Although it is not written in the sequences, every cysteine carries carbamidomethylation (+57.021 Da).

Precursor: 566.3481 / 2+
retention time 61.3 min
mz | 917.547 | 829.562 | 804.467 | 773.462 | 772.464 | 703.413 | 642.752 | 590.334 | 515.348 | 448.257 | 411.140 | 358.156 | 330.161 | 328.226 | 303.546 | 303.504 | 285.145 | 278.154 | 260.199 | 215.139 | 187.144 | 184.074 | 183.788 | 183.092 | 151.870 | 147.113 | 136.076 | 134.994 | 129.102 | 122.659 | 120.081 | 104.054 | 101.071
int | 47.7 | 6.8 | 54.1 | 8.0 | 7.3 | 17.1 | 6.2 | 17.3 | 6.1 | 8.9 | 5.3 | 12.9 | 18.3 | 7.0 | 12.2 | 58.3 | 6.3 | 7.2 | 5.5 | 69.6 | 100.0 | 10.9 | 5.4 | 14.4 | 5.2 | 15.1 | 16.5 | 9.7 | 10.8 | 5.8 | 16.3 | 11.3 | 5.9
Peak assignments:
m/z 147.11: y1 +K
m/z 278.15: y2 +M
m/z 448.26: y4 +GL
m/z 590.33: y6 +AA
m/z 703.41: y7 +L
m/z 804.47: y8 +T
m/z 917.55: y9 +I
m/z 215.14: b2 +TL
m/z 328.23: b3 +I
m/z 129.10: y1-H2O
m/z 187.14: a2
m/z 104.05: immonium M
Best match: TLITLAAGLMK
How sure: very strong, 99%
Modified residues: none
Chemical formula: C51H94N12O14S
Monoisotopic mass: 1130.6733 Da
Share of listed intensity explained: 60%
Cleavages seen: 7 of 10
Protein match: PhoH family protein (KB449_16495, A0ABT6TIB2)
Precursor neutral mass: 1130.682 Da
Order not shown by the fragments: T1-L2, G8-L9

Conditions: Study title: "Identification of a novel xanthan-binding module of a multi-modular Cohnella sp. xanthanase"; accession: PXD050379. Species of origin: Cohnella sp. Recorded for this sample: strain: 56 VKM B-36720; genome: JAZDQE000000000; material: culture supernatant (secretome); extract: in-gel tryptic digest. Digested with trypsin. Recorded with HCD fragmentation (instrument: Q Exactive HF).